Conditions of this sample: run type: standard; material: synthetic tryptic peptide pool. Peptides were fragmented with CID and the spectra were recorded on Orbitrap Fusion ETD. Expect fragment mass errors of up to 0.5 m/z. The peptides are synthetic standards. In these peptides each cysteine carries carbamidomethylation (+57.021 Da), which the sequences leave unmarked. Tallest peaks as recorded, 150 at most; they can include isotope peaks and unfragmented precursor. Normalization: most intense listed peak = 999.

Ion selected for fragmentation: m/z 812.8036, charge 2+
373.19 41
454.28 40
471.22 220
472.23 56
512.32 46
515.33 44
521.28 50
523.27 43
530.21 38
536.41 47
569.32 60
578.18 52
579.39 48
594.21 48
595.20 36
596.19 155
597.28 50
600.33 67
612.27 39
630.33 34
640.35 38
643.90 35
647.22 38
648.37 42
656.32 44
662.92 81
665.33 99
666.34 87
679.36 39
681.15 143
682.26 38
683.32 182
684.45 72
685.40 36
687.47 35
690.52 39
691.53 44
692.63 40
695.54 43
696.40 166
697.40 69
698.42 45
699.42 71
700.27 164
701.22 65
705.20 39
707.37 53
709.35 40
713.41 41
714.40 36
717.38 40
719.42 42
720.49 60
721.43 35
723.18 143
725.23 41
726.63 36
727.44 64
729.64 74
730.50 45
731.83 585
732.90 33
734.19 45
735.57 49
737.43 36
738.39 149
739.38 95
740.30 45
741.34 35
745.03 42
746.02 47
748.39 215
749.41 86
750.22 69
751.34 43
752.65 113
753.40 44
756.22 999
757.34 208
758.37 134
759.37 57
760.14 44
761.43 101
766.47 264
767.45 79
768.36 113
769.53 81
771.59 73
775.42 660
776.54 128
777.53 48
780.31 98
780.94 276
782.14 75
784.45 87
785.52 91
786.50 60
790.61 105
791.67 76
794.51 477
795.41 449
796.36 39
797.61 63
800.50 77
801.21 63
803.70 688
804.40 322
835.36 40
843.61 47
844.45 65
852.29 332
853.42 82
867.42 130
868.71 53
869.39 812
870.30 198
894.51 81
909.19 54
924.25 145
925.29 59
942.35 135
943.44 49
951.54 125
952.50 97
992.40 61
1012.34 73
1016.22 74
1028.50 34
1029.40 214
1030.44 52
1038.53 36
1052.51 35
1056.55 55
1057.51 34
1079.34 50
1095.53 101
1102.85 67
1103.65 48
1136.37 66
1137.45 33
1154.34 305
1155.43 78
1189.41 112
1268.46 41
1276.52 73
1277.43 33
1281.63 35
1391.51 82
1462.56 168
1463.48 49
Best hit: LENNPDWCCSDASG
Conf.: 0.99
Elemental formula: C64H93N19O27S2; Theoretical neutral mass: 1623.5930 Da; Error: -0.2 ppm; Share of listed intensity explained: 35%; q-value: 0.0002; Observed mass: 1623.593 Da; Specificity: one end was not made by the enzyme; Order not fixed by the main ion series: L1-N3, P5-D6, S13-G14
Marked peaks:
b4-NH3: 454.28
b4: 471.22
b4 isotope: 472.23
y6-H2O: 578.18
y6: 596.19
y6 isotope: 597.28
b6-H2O: 665.33
b6: 683.32
b6 isotope: 684.45
y7: 756.22
y7 isotope: 757.34
prec-H2O++: 803.70
b7: 869.39
b7 isotope: 870.30
y8-H2O: 924.25
y8-H2O isotope: 925.29
y8: 942.35
y8 isotope: 943.44
b8-NH3: 1012.34
b8: 1029.40
b8 isotope: 1030.44
y10-H2O: 1136.37
y10-H2O isotope: 1137.45
y10: 1154.34
y10 isotope: 1155.43
b9: 1189.41
y11: 1268.46
b10: 1276.52
b10 isotope: 1277.43
b11: 1391.51
b12: 1462.56
b12 isotope: 1463.48